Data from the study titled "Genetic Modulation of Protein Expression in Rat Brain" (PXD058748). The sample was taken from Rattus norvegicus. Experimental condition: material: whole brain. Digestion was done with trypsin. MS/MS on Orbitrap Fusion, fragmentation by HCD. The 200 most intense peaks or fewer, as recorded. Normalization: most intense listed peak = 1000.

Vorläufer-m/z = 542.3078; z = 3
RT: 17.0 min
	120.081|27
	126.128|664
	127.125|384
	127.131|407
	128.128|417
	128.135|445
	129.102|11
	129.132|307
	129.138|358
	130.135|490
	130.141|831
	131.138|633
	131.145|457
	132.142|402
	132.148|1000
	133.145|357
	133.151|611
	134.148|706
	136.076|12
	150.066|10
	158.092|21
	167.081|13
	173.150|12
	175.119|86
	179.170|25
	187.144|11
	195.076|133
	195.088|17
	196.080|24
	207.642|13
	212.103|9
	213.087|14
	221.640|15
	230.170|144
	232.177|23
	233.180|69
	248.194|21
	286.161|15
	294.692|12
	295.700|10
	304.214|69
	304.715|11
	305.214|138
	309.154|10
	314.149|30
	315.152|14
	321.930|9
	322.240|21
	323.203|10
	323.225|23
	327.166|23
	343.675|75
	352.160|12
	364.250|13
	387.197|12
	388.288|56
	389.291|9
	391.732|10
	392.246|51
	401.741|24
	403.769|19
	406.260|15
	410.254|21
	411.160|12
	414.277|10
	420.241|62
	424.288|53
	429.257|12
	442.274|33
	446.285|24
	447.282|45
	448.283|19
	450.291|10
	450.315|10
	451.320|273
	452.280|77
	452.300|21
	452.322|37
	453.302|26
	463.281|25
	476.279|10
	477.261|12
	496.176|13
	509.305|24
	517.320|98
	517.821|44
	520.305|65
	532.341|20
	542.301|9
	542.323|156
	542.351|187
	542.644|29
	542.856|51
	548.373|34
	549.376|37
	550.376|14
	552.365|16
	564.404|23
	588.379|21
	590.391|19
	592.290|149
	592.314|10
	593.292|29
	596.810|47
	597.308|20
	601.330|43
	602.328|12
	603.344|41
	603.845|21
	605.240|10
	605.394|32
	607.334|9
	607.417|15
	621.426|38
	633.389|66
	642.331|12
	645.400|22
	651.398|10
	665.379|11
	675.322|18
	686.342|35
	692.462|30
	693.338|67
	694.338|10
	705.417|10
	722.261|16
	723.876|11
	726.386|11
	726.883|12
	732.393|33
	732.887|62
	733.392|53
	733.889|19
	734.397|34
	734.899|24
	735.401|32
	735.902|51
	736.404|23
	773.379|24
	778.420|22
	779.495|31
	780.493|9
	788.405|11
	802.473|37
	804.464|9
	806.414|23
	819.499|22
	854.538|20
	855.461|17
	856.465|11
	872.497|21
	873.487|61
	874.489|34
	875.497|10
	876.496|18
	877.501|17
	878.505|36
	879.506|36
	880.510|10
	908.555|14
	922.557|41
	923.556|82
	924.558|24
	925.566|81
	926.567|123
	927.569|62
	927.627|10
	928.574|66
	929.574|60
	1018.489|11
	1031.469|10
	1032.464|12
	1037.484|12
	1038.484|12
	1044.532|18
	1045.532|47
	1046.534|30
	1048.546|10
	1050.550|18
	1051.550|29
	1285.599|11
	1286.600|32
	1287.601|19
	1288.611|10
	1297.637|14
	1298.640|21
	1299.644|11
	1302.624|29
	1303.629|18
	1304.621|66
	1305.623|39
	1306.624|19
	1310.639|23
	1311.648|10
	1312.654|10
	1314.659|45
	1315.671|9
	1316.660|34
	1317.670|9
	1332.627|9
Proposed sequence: [TMTpro]-DGDTLPDRK[TMTpro]
Assignment confidence: 95%
Runners-up: nothing close
Elemental formula: C57[13C]14H119N15[15N]4O23
Mass error: -3.8 ppm
Order not fixed by the main ion series: P6-D7
Fragment annotation: {"126.128": "reporter", "127.125": "reporter", "127.131": "reporter", "128.128": "reporter", "128.135": "reporter", "129.132": "reporter", "129.138": "reporter", "130.135": "reporter", "130.141": "reporter", "131.138": "reporter", "131.145": "reporter", "132.142": "reporter", "132.148": "reporter", "133.145": "reporter", "133.151": "reporter", "134.148": "reporter", "295.700": "y(2)-NH3^2", "304.214": "y(2)^2", "304.715": "y(2)^2+i", "305.214": "intact tag", "392.246": "a(1)", "401.741": "y(4)-NH3^2", "410.254": "y(4)^2", "420.241": "b(1)", "451.320": "y(1)", "452.322": "y(1)+i", "477.261": "b(2)", "517.320": "y(6)^2", "517.821": "y(6)^2+i", "590.391": "y(2)-NH3", "592.290": "b(3)", "593.292": "b(3)+i", "603.344": "y(8)^2", "603.845": "y(8)^2+i", "607.417": "y(2)", "675.322": "b(4)-H2O", "693.338": "b(4)", "694.338": "b(4)+i", "705.417": "y(3)-NH3", "788.405": "b(5)-H2O", "802.473": "y(4)-NH3", "806.414": "b(5)", "819.499": "y(4)"}